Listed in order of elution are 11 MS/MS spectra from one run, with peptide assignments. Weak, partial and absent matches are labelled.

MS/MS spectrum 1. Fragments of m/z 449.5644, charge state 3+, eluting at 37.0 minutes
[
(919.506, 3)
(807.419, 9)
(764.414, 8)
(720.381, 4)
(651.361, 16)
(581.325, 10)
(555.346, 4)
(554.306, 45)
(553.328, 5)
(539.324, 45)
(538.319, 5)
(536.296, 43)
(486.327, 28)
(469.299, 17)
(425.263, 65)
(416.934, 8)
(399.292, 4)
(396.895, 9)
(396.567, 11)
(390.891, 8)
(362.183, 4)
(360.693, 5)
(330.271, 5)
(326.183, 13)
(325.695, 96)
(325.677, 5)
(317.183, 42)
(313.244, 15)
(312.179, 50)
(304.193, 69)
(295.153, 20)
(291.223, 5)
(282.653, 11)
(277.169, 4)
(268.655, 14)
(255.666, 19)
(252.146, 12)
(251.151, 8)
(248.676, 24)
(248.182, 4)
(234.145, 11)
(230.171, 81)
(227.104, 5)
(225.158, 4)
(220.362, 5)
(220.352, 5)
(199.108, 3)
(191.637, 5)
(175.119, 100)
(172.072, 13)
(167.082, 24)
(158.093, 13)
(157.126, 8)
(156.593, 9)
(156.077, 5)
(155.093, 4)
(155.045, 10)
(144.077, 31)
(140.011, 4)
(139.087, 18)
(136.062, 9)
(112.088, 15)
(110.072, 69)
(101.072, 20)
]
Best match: no peptide assigned

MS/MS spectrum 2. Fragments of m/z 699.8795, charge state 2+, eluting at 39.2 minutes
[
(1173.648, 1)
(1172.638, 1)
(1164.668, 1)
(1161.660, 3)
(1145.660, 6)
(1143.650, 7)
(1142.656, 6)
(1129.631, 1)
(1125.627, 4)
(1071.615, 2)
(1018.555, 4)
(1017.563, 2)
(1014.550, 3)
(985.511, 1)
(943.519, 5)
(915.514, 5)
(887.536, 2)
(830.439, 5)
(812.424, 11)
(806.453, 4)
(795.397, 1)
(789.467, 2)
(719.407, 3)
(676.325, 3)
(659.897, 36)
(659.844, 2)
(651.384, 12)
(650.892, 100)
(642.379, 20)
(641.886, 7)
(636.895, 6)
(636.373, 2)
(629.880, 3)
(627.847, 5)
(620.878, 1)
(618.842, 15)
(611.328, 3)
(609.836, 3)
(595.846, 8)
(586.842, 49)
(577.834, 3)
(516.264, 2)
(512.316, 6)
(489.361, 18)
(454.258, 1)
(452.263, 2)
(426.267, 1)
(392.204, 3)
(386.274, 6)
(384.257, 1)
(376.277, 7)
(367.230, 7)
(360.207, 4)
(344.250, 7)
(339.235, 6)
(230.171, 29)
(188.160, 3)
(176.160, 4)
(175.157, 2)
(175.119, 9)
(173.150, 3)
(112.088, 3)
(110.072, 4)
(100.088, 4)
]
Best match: [+229.1629]-RGS[+79.9663]QGDIK[+229.1629] - weak
Peak assignments:
[
(1173.648, 1) <?>
(1172.638, 1) <?>
(1164.668, 1) <?>
(1161.660, 3) <?>
(1145.660, 6) <?>
(1143.650, 7) <?>
(1142.656, 6) <?>
(1129.631, 1) <?>
(1125.627, 4) <?>
(1071.615, 2) <?>
(1018.555, 4) <?>
(1017.563, 2) <?>
(1014.550, 3) <?>
(985.511, 1) <?>
(943.519, 5) <?>
(915.514, 5) <y7-H3PO4>
(887.536, 2) <?>
(830.439, 5) <?>
(812.424, 11) <b6-H3PO4>
(806.453, 4) <?>
(795.397, 1) <?>
(789.467, 2) <y5>
(719.407, 3) <?>
(676.325, 3) <?>
(659.897, 36) <?>
(659.844, 2) <?>
(651.384, 12) <?>
(650.892, 100) <p-H3PO4^2+>
(642.379, 20) <?>
(641.886, 7) <?>
(636.895, 6) <?>
(636.373, 2) <?>
(629.880, 3) <?>
(627.847, 5) <?>
(620.878, 1) <?>
(618.842, 15) <?>
(611.328, 3) <?>
(609.836, 3) <?>
(595.846, 8) <?>
(586.842, 49) <?>
(577.834, 3) <?>
(516.264, 2) <?>
(512.316, 6) <b3-H3PO4>
(489.361, 18) <y2>
(454.258, 1) <?>
(452.263, 2) <?>
(426.267, 1) <b2-NH3>
(392.204, 3) <?>
(386.274, 6) <b1>
(384.257, 1) <?>
(376.277, 7) <y1>
(367.230, 7) <?>
(360.207, 4) <?>
(344.250, 7) <?>
(339.235, 6) <?>
(230.171, 29) <tag ion>
(188.160, 3) <?>
(176.160, 4) <?>
(175.157, 2) <?>
(175.119, 9) <?>
(173.150, 3) <?>
(112.088, 3) <imm. R-NH3>
(110.072, 4) <?>
(100.088, 4) <?>
]

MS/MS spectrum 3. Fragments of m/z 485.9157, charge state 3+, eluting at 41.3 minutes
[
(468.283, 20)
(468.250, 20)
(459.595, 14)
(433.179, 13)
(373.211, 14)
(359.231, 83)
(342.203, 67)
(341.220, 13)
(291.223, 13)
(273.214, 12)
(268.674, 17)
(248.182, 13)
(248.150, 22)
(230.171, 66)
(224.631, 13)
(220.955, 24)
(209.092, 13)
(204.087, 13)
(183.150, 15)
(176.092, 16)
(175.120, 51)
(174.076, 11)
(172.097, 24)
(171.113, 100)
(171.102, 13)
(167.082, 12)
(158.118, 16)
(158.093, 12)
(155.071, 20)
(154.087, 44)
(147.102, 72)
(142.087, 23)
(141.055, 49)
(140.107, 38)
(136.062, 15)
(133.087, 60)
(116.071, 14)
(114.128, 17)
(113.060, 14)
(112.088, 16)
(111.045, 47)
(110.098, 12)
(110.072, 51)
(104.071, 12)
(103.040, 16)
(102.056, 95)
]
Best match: none found

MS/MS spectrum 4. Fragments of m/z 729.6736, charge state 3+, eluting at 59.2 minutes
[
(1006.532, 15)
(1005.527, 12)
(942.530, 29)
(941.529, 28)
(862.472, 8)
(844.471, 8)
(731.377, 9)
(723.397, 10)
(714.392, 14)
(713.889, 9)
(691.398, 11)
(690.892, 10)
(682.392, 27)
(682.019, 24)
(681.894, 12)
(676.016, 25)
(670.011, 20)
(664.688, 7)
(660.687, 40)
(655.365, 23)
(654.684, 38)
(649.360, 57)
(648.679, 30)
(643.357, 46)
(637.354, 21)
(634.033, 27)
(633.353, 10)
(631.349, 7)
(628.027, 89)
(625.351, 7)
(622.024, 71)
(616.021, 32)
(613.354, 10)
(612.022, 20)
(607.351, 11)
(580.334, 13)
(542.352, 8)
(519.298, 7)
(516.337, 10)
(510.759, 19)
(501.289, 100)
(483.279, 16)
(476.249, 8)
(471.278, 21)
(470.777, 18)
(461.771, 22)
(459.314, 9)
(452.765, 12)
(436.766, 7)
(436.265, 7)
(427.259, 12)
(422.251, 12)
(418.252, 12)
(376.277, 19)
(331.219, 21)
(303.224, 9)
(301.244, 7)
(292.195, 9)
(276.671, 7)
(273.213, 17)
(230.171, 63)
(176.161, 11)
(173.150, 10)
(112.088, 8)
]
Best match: not identified

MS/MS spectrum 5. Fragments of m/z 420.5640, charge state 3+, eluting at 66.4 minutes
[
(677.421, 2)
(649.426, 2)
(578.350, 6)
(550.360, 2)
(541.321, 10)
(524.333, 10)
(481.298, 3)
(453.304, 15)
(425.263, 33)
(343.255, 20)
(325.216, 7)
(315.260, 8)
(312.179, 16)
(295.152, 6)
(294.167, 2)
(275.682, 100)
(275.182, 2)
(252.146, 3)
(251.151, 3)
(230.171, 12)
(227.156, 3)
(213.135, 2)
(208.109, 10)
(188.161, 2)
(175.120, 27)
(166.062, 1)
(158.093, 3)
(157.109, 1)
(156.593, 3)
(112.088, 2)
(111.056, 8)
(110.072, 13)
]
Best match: unknown

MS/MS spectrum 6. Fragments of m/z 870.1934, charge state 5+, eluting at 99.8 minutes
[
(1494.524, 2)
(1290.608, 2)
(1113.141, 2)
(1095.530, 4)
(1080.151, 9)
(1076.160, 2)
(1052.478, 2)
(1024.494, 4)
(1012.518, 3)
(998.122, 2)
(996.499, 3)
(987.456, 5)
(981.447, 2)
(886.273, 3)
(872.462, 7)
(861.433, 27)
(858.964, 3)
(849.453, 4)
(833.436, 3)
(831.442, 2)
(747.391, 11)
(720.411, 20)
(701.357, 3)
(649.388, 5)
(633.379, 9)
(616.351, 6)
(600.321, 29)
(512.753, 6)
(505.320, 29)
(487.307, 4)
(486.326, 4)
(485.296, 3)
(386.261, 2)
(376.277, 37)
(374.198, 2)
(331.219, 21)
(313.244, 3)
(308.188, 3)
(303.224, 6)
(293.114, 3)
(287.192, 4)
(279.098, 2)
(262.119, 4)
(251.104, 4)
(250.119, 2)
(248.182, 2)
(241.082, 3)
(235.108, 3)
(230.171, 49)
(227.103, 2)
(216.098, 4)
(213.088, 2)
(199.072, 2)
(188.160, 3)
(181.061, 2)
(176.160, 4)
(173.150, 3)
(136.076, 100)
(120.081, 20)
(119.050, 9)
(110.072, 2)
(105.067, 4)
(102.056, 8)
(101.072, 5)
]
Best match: no peptide assigned

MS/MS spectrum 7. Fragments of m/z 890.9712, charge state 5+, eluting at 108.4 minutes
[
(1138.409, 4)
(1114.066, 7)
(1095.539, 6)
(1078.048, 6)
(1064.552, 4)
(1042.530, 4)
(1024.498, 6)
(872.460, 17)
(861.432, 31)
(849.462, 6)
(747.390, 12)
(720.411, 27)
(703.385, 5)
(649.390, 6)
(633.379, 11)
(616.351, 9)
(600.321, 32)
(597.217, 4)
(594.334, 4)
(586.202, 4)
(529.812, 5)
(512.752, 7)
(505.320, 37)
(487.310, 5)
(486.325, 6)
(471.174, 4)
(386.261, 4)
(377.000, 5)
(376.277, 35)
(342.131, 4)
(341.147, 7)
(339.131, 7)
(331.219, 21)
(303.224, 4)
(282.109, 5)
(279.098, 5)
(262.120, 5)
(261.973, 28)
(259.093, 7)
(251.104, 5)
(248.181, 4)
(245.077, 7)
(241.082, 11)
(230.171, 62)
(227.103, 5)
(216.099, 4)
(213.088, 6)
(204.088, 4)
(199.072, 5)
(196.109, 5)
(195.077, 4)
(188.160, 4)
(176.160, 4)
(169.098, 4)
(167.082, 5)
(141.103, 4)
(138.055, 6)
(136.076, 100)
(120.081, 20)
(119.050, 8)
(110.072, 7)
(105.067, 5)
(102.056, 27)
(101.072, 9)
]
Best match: unknown

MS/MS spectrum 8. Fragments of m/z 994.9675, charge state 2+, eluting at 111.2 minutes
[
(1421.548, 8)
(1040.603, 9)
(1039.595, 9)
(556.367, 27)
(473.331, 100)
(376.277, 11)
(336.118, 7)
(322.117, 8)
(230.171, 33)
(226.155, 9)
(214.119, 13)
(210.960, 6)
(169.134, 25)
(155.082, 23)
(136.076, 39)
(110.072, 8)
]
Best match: unassigned

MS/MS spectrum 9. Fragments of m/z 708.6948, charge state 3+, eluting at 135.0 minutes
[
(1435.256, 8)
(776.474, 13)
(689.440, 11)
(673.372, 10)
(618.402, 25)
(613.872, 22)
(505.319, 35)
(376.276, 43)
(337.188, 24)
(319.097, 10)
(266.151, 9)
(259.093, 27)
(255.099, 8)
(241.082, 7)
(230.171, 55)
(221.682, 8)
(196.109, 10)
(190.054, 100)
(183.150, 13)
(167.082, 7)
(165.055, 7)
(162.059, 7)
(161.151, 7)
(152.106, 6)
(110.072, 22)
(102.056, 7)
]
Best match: none found

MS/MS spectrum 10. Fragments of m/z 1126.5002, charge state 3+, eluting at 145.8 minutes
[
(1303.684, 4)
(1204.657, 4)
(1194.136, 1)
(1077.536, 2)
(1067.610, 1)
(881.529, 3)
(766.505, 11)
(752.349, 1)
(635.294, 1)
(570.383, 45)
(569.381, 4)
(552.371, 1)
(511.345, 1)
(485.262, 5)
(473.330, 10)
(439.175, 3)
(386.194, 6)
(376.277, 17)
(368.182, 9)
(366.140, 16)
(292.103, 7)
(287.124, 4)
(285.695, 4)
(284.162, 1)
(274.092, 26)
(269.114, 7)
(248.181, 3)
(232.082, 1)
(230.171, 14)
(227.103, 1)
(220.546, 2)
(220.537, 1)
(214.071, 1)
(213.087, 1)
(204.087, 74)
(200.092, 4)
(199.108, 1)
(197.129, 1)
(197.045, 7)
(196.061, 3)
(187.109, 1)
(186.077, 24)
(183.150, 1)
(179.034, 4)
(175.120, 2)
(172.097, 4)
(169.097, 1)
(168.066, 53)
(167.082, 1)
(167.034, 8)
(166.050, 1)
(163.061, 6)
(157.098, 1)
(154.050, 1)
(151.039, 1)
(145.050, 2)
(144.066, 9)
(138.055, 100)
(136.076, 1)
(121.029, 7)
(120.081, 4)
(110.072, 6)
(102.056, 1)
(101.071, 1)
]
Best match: unknown

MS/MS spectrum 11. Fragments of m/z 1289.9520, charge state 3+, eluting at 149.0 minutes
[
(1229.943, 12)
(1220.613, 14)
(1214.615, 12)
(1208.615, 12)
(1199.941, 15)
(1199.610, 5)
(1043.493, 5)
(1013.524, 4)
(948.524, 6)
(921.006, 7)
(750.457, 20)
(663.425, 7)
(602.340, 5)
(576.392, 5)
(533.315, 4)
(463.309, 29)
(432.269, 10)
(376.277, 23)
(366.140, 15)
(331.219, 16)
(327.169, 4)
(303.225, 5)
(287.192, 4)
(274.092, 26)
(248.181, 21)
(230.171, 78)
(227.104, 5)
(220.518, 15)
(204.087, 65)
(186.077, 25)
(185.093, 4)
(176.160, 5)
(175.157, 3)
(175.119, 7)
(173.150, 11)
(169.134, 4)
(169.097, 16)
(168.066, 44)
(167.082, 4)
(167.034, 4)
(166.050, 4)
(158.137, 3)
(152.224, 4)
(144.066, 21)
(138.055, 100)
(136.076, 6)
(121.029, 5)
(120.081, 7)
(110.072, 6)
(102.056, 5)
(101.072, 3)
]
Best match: none found

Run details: Organism: Mus musculus. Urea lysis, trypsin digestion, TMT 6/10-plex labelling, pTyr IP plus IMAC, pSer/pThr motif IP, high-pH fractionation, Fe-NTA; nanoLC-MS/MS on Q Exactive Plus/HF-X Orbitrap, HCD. Experimental condition: method: TMT labelled, phosphopeptide enrichment, LC-MS/MS. Enzyme used for proteolysis: trypsin. For these spectra the fragmentation method was HCD.